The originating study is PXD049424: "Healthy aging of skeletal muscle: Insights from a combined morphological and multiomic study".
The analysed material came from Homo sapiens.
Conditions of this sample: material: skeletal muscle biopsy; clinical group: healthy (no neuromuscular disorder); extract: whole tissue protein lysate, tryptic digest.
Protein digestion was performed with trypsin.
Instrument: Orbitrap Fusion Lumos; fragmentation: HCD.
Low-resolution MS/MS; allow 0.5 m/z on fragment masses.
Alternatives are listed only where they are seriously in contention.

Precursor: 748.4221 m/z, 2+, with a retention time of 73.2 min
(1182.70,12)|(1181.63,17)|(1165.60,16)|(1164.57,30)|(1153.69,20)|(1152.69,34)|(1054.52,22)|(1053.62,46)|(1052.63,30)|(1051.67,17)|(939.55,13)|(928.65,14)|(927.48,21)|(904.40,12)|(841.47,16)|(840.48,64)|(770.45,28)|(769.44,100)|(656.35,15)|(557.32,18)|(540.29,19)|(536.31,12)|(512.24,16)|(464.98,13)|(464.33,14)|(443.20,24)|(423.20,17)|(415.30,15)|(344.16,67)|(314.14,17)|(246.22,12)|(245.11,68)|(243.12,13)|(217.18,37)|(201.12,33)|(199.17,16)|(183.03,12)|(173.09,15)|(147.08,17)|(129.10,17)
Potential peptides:
#1 PFVVNVAPPLDLSK (prob. 90%)
PTMs: none
Chemical formula: C71H114N16O19
Bond coverage: 7 of 13
Source protein: Filamin-C (FLNC, Q14315)
Species: Homo sapiens
Measured neutral mass: 1494.830 Da
Specificity: one end was not made by the enzyme
Stretches of unproven order: P1-F2, P8-S13
Fragment assignments: 147.08 -> y1+, 769.44 -> y7+, 840.48 -> y8+, 939.55 -> y9+, 1053.62 -> y10+, 1152.69 -> y11+, 245.11 -> b2+, 344.16 -> b3+, 443.20 -> b4+, 557.32 -> b5+, 656.35 -> b6+, 129.10 -> y1-H2O+, 540.29 -> b5-NH3+, 904.40 -> b9-NH3+, 217.18 -> a2+, 415.30 -> a4+, 770.45 -> y7+ isotope, 841.47 -> y8+ isotope, 1054.52 -> y10+ isotope, 1153.69 -> y11+ isotope